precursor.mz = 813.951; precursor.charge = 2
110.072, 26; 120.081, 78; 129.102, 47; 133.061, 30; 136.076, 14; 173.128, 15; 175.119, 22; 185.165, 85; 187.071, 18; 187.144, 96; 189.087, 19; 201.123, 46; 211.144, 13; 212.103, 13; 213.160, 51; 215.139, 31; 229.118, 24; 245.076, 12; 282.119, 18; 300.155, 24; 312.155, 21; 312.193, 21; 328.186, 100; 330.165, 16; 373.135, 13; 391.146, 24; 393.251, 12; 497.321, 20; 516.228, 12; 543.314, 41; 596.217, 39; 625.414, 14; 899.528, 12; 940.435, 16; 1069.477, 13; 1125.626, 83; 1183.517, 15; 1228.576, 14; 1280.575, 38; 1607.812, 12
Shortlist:
1. LVDLTADDLKPLTVN (leaning, 70%)
Identified fragments: 133.061 y1 | 185.165 a2 | 213.160 b2 | 312.155 DLT-H2O internal | 312.193 PLT internal | 328.186 b3 | 330.165 DLT internal | 543.314 y5 | 899.528 y8

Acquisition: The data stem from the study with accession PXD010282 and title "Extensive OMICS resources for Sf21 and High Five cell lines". The study covers Spodoptera frugiperda and Trichoplusia ni. Sample conditions: strain: Sf21; material: cells; extract: tryptic peptides, high pH reversed-phase prefractionated; method: MaxQuant Andromeda peak list, HCD FTMS. Protease: trypsin. Processing: isotope clusters collapsed and converted to charge 1; other peaks left as measured.